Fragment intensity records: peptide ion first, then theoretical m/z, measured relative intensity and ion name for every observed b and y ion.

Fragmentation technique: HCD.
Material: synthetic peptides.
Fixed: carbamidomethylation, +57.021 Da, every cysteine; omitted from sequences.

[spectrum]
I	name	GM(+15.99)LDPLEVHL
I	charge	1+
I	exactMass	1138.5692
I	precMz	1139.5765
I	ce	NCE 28
idx;Ion m/z;I(rel) %;assignment
1;269.161;29;y2
2;368.229;18;y3
3;497.272;10;y4
4;643.312;6;b6
5;707.409;100;y6
6;772.355;25;b7
7;871.423;34;b8
8;1008.482;28;b9

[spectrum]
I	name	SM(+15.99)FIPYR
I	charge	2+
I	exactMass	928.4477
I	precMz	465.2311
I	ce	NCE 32
idx;Ion m/z;I(rel) %;assignment
1;175.119;75;y1
2;235.075;29;b2
3;382.143;21;b3
4;435.235;73;y3
5;548.319;24;y4
6;695.388;100;y5

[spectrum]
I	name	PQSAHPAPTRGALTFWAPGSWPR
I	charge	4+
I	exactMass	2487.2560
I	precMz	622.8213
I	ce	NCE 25
idx;Ion m/z;I(rel) %;assignment
1;226.119;3;b2
2;261.127;4;b5(2+)
3;272.172;2;y2
4;309.653;3;b6(2+)
5;345.172;19;b7(2+)
6;350.182;100;y6(2+)
7;384.188;2;b4
8;385.701;13;y7(2+)
9;458.251;3;y3
10;462.581;2;b14(3+)
11;478.741;3;y8(2+)
12;511.604;5;b15(3+)
13;521.247;15;b5
14;534.616;5;y14(3+)
15;545.283;4;y4
16;573.630;18;b16(3+)
17;597.309;17;b17(3+)
18;602.305;13;y5
19;618.299;4;b6
20;642.844;3;b13(2+)
21;656.680;4;y18(3+)
22;689.337;1;b7
23;693.368;11;b14(2+)
24;699.357;89;y6
25;702.366;1;y19(3+)
26;755.055;3;y21(3+)
27;766.902;50;b15(2+)
28;770.394;14;y7
29;786.389;1;b8
30;797.742;4;y22(3+)
31;801.420;3;y14(2+)
32;859.942;27;b16(2+)
33;895.460;42;b17(2+)
34;900.471;18;y16(2+)
35;956.474;4;y8
36;984.516;3;y18(2+)

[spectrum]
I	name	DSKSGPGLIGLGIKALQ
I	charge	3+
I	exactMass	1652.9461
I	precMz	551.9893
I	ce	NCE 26
idx;Ion m/z;I(rel) %;assignment
1;147.076;10;y1
2;203.066;4;b2
3;260.160;2;y2
4;315.148;1;b7(2+)
5;331.161;3;b3
6;331.198;1;y3
7;371.690;22;b8(2+)
8;371.745;5;y7(2+)
9;400.255;1;y8(2+)
10;418.193;1;b4
11;428.232;19;b9(2+)
12;456.743;36;b10(2+)
13;456.797;3;y9(2+)
14;459.293;13;y4
15;475.215;2;b5
16;513.285;13;b11(2+)
17;541.796;9;b12(2+)
18;572.377;15;y5
19;598.338;3;b13(2+)
20;629.289;16;b7
21;629.398;74;y6
22;662.385;5;b14(2+)
23;697.904;49;b15(2+)
24;742.373;100;b8
25;754.446;54;b16(2+)
26;799.504;58;y8
27;855.457;19;b9
28;912.479;39;b10
29;1025.563;1;b11
30;1082.584;3;b12
31;1195.668;2;b13

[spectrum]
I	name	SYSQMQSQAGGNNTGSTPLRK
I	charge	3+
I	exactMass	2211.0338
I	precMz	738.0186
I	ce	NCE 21
idx;Ion m/z;I(rel) %;assignment
1;147.113;2;y1
2;251.103;30;b2
3;338.135;9;b3
4;430.253;2;y8(2+)
5;466.193;8;b4
6;513.351;2;y4
7;572.807;3;y11(2+)
8;597.234;6;b5
9;601.318;15;y12(2+)
10;636.836;13;y13(2+)
11;700.866;12;y14(2+)
12;725.292;4;b6
13;744.382;36;y15(2+)
14;808.411;44;y16(2+)
15;873.931;57;y17(2+)
16;937.961;16;y18(2+)
17;981.477;100;y19(2+)

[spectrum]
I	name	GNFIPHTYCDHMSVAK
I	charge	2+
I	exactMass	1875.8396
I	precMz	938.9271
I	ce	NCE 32
idx;Ion m/z;I(rel) %;assignment
1;172.072;48;b2
2;218.150;7;y2
3;317.218;6;y3
4;319.140;100;b3
5;404.250;14;y4
6;432.224;8;b4
7;671.785;8;b11(2+)
8;672.350;9;y6
9;674.792;16;y11(2+)
10;723.319;49;y12(2+)
11;780.822;10;b13(2+)
12;947.407;11;y8
13;1110.471;11;y9
14;1211.518;31;y10
15;1348.577;10;y11
16;1445.630;87;y12

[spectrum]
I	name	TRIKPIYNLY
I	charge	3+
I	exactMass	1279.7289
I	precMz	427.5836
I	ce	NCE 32
idx;Ion m/z;I(rel) %;assignment
1;182.081;100;y1
2;258.156;10;b2
3;295.165;4;y2
4;298.698;4;b5(2+)
5;355.240;14;b6(2+)
6;371.240;10;b3
7;436.771;9;b7(2+)
8;493.793;26;b8(2+)
9;499.335;19;b4
10;550.335;5;b9(2+)
11;709.472;15;b6
12;986.578;4;b8